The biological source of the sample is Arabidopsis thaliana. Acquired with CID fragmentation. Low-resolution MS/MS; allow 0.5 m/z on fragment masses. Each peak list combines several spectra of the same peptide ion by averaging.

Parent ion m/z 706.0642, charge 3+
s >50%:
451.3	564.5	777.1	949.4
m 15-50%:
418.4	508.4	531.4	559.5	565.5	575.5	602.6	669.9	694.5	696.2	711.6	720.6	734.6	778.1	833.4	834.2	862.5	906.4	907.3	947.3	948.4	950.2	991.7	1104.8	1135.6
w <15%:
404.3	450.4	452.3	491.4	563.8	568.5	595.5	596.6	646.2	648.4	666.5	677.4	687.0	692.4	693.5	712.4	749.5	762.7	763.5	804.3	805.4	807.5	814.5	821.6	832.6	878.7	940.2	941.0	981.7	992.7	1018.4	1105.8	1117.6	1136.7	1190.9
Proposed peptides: {"[+304.2054]-VESELSSVC[+57.0215]SGILK[+304.2054]": 0.99}
Formula: C77[13C]14H158N22[15N]2O30S; Calculated mass: 2115.1707 Da; Share of listed intensity explained: 55%
Peak annotations: 404.3 [b1] | 451.3 [y1] | 452.3 [y1 M+1] | 491.4 [y6++] | 559.5 [b8-H2O++] | 564.5 [y2] | 565.5 [y2 M+1] | 568.5 [b8++] | 648.4 [b9++] | 677.4 [y3] | 711.6 [b11-H2O++] | 720.6 [b11++] | 734.6 [y4] | 749.5 [b4] | 777.1 [b12++] | 821.6 [y5] | 833.4 [b13++] | 862.5 [b5] | 949.4 [b6] | 950.2 [b6 M+1] | 981.7 [y6] | 1135.6 [b8] | 1136.7 [b8 M+1]